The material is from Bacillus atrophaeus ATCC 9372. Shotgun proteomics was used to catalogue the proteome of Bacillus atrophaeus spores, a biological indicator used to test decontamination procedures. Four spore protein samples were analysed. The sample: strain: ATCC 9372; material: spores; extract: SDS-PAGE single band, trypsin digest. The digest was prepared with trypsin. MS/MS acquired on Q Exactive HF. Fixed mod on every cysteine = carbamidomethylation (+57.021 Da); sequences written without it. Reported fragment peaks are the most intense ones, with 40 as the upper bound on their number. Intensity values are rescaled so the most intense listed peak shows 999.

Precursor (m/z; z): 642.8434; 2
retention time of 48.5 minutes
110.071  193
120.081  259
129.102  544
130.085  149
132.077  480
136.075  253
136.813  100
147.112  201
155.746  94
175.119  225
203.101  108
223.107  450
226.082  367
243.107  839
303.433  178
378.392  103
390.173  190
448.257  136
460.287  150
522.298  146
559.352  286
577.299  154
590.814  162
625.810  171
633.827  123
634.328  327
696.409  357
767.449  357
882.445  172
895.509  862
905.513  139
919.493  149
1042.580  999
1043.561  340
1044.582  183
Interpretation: NQFGAAHVTLAR
Confidence in the match: 99%
Elemental formula: C56H89N19O16; Monoisotopic mass: 1283.6735 Da; Mass error: -0.9 ppm; Share of listed intensity explained: 59%; Bond coverage: 7 of 11; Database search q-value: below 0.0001
Explained peaks: y10 1042.580, y9 895.509, b2 243.107, b2-NH3 226.082, y7 767.449, y6 696.409, parent-NH3 2+ 634.328, y5 559.352, immonium F 120.081, y1 175.119, immonium H 110.071, b3 390.173, y11-NH3 2+ 577.299, y4 460.287, y9 2+ 448.257, parent-H2O 2+ 633.827